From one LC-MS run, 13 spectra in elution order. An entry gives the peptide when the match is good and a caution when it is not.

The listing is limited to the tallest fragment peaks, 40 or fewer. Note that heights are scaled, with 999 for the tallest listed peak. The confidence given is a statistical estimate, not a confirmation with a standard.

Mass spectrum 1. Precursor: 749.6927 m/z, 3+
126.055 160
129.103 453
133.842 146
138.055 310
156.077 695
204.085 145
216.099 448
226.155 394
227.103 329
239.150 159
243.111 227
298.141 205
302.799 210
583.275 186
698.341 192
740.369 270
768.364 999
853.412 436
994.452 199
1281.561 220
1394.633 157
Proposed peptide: VRPDDGQPEASELPKQEQSH
Est. probability: 90%
Theoretical neutral mass: 2246.0564 Da | Precursor error: -0.0 ppm | Peptide ends: one end was not made by the enzyme
Labelled peaks: 156.077: y1, 216.099: internal-QS, 226.155: internal-PK, 227.103: internal-PE, 239.150: b2-NH3, 243.111: y2, 298.141: internal-PEA, 583.275: b5, 698.341: internal-PKQEQS, 740.369: y13²⁺, 768.364: b7, 853.412: y7, 994.452: b9, 1281.561: b12, 1394.633: b13

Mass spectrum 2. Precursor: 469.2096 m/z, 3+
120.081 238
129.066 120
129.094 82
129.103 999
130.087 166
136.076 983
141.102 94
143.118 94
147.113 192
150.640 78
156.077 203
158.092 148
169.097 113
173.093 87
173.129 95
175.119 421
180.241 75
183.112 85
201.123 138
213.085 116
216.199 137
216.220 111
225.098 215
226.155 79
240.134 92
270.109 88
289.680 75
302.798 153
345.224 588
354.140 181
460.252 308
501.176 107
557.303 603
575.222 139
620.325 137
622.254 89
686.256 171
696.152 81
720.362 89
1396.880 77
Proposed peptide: SHEM(ox)GQYPDGLR
Est. probability: 99%
Theoretical neutral mass: 1404.6092 Da | Precursor error: -1.6 ppm | Peptide ends: one end was not made by the enzyme
Labelled peaks: 136.076: imm. Y, 158.092: y1-NH3, 175.119: y1, 213.085: internal-PD, 225.098: b2, 270.109: internal-PDG, 345.224: y3, 354.140: b3, 460.252: y4, 501.176: b4, 557.303: y5, 622.254: b6-CH4SO, 686.256: b6, 720.362: y6

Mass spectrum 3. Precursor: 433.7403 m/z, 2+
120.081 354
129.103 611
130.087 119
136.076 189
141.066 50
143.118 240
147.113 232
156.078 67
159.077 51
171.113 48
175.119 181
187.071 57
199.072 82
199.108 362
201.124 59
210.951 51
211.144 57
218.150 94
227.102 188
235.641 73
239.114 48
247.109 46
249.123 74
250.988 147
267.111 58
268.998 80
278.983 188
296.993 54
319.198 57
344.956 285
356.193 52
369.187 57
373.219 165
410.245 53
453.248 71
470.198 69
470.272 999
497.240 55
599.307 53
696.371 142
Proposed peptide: GLPEPPTR
Est. probability: 98%
Theoretical neutral mass: 865.4658 Da | Precursor error: +0.3 ppm | Peptide ends: one end was not made by the enzyme
Labelled peaks: 143.118: a2, 171.113: b2, 175.119: y1, 235.641: y4²⁺, 356.193: y3-NH3, 373.219: y3, 453.248: y4-NH3, 470.272: y4, 696.371: y6

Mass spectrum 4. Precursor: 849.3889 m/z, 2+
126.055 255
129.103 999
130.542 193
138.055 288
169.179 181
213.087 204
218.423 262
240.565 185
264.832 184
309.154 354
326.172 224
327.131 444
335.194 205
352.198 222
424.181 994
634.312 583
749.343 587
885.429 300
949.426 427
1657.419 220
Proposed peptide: PPNDPIDPM(ox)APDSSTK
Est. probability: 75%
Other possibilities: PPNDPLDPM(ox)APDSSTK [15%]
Labelled peaks for the leading candidate: 129.103: y1-H2O, 213.087: internal-DP, 309.154: b3, 326.172: internal-DPI, 327.131: internal-PND, 335.194: y3, 424.181: b4, 634.312: b6, 749.343: b7, 885.429: y9-CH4SO, 949.426: y9

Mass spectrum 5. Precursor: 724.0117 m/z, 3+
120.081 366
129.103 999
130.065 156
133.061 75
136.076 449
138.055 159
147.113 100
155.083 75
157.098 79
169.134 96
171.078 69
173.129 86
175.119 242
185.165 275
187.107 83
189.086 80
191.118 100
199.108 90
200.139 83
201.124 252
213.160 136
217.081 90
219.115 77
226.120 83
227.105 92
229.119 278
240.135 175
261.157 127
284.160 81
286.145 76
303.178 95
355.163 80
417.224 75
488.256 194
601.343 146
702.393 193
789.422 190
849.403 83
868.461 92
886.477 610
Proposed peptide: FAKDNTGYGNDTPSTLANGAR
Est. probability: 90%
Theoretical neutral mass: 2169.0087 Da | Precursor error: +2.1 ppm | Peptide ends: one end was not made by the enzyme
Labelled peaks: 120.081: imm. F, 136.076: imm. Y, 171.078: internal-ST-H2O, 175.119: y1, 189.086: internal-ST, 191.118: a2, 199.108: internal-TP, 200.139: internal-AK, 217.081: internal-DT, 219.115: b2, 303.178: y3, 417.224: y4, 488.256: y5, 601.343: y6, 702.393: y7, 789.422: y8, 868.461: y9-H2O, 886.477: y9

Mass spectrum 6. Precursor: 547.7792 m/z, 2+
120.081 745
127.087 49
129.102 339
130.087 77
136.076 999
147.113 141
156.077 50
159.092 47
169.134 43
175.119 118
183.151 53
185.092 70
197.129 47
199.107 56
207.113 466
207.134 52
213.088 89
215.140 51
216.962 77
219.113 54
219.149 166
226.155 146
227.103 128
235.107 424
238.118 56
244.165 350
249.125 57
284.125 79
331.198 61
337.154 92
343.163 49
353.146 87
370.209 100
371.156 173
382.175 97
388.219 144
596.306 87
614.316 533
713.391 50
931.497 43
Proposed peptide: YAFVPEGSPK
Est. probability: 99%
Theoretical neutral mass: 1093.5444 Da | Precursor error: -0.5 ppm | Peptide ends: one end was not made by the enzyme
Labelled peaks: 120.081: imm. F, 129.102: y1-H2O, 130.087: y1-NH3, 136.076: imm. Y, 147.113: y1, 169.134: internal-VP-CO, 185.092: internal-SP, 197.129: internal-VP, 199.107: internal-PE-CO, 207.113: a2, 219.113: internal-AF, 226.155: y2-H2O, 227.103: internal-PE, 235.107: b2, 244.165: y2, 284.125: internal-PEG, 331.198: y3, 370.209: y4-H2O, 371.156: internal-PEGS, 382.175: b3, 388.219: y4, 596.306: y6-H2O, 614.316: y6, 713.391: y7, 931.497: y9

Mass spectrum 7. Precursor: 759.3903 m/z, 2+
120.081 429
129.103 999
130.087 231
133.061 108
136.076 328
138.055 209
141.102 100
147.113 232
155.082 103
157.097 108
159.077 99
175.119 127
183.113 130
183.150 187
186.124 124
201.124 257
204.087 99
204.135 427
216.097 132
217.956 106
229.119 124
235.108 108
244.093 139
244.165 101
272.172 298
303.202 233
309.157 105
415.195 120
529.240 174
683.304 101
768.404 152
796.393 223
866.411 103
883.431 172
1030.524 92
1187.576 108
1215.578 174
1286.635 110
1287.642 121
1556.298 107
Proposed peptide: REENPGISFGQVGK
Est. probability: 99%
Theoretical neutral mass: 1516.7634 Da | Precursor error: +1.7 ppm | Peptide ends: one end was not made by the enzyme
Labelled peaks: 120.081: imm. F, 129.103: y1-H2O, 130.087: y1-NH3, 147.113: y1, 186.124: y2-H2O, 204.135: y2, 303.202: y3, 415.195: b3, 529.240: b4, 683.304: b6, 768.404: a7, 796.393: b7, 866.411: b8-NH3, 883.431: b8, 1187.576: a11, 1215.578: b11

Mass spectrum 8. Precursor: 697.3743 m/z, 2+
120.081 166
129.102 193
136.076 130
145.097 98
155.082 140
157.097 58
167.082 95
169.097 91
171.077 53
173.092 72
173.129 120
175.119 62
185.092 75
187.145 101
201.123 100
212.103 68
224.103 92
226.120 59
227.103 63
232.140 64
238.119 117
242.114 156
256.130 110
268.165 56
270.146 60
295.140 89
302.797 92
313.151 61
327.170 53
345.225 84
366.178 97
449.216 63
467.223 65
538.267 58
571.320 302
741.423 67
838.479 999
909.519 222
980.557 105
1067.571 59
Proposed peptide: TAGPSAAPGIPEIGR
Est. probability: 99%
Theoretical neutral mass: 1392.7361 Da | Precursor error: -1.5 ppm | Peptide ends: one end was not made by the enzyme
Labelled peaks: 145.097: a2, 155.082: b2-H2O, 157.097: internal-PS-CO, 167.082: internal-PS-H2O, 169.097: internal-AP, 173.092: b2, 175.119: y1, 185.092: internal-PS, 212.103: b3-H2O, 224.103: internal-GPS-H2O, 226.120: internal-AGP, 227.103: internal-PE, 232.140: y2, 238.119: internal-PSA-H2O, 242.114: internal-GPS, 256.130: internal-PSA, 268.165: internal-PGI, 313.151: internal-AGPS, 327.170: b4, 345.225: y3, 467.223: b6-H2O, 538.267: b7-H2O, 571.320: y5, 741.423: y7, 838.479: y8, 909.519: y9, 980.557: y10, 1067.571: y11

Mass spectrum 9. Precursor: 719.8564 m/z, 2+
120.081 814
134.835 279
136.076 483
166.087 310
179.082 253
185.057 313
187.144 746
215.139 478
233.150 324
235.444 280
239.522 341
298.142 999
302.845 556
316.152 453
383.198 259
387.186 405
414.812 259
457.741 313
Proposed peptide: DSIAAAGQDYLTIT
Est. probability: 60%
Labelled peaks: 136.076: imm. Y, 185.057: b2-H2O, 215.139: y2-H2O, 233.150: y2, 298.142: b3-H2O, 316.152: b3, 387.186: b4

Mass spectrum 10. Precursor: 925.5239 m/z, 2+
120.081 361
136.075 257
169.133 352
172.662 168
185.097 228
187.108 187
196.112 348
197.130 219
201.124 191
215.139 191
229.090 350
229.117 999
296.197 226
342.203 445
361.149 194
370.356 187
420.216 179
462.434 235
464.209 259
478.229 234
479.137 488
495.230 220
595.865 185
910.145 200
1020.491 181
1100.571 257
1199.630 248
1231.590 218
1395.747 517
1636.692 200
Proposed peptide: VEILPVVGAEGVERVLNG
Est. probability: 90%
Theoretical neutral mass: 1849.0309 Da | Precursor error: +1.3 ppm | Peptide ends: one end was not made by the enzyme
Labelled peaks: 201.124: a2, 229.117: b2, 296.197: internal-PVV, 342.203: b3, 1100.571: y11, 1199.630: y12, 1395.747: y14

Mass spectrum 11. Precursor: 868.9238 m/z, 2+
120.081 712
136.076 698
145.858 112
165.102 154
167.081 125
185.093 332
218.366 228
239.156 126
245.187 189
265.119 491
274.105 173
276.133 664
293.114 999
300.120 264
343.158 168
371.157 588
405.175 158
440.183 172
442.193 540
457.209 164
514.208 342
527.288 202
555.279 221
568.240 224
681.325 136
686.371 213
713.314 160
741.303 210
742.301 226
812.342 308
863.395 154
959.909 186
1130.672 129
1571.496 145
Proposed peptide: YEFQIPSDAPSGEALL
Est. probability: 85%
Theoretical neutral mass: 1735.8305 Da | Precursor error: +1.5 ppm | Peptide ends: one end was not made by the enzyme
Labelled peaks: 120.081: imm. F, 136.076: imm. Y, 245.187: y2, 265.119: a2, 274.105: internal-SDA, 293.114: b2, 300.120: internal-PSD, 371.157: internal-PSDA, 405.175: internal-EFQ, 440.183: b3, 442.193: internal-PSGEA, 555.279: internal-PSGEAL, 568.240: b4, 681.325: b5, 686.371: y7

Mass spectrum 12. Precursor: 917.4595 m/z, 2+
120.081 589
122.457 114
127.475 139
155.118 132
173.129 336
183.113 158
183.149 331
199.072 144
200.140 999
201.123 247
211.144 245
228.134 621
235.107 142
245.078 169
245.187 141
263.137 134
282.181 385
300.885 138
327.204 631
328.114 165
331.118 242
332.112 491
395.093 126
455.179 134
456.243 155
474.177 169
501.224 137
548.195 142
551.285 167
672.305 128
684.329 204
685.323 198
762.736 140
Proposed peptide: NLVESEPIAASEDFSLL
Est. probability: 70%
Labelled peaks: 120.081: imm. F, 200.140: a2, 228.134: b2, 245.187: y2, 282.181: internal-PIA, 327.204: b3, 456.243: b4

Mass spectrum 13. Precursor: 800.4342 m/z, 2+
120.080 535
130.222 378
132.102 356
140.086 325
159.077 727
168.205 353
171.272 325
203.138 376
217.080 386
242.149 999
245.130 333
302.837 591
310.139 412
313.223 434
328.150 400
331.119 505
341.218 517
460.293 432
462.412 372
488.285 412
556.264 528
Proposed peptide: AGIVFVGPTPETIDAL
Est. probability: 85%
Theoretical neutral mass: 1598.8556 Da | Precursor error: -1.1 ppm | Peptide ends: one end was not made by the enzyme
Labelled peaks: 120.080: imm. F, 132.102: y1, 203.138: y2, 242.149: b3, 310.139: internal-TPE-H2O, 313.223: a4, 328.150: internal-TPE, 341.218: b4, 460.293: a5, 488.285: b5

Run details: Sample conditions: material: conidial surface peptides (trypsin shaving); medium: potato dextrose agar. The peptides come from proteins digested with trypsin. Acquired on Q Exactive HF.